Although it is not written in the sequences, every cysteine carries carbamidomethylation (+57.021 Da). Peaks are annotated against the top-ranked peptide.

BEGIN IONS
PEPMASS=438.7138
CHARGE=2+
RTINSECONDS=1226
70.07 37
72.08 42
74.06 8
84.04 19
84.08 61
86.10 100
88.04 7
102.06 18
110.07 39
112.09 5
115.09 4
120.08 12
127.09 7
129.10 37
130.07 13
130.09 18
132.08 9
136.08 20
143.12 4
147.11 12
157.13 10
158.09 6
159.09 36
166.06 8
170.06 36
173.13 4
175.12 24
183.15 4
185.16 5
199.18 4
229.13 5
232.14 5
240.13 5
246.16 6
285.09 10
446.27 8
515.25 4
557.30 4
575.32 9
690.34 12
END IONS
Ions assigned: 72.08 imm V, 74.06 imm T, 84.04 imm E-H2O, 88.04 imm D, 102.06 imm E, 112.09 imm R-NH3, 158.09 y1-NH3, 159.09 imm W, 175.12 y1, 229.13 y2-NH3, 246.16 y2, 446.27 y4, 557.30 y5-H2O, 575.32 y5, 690.34 y6
Call: WDETVAR - firm
Modified residues: none
Error: -0.8 ppm
Bond coverage: 5 of 6
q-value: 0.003
Measured neutral mass: 875.413 Da

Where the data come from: Digestion enzyme: trypsin. The fragmentation method was HCD.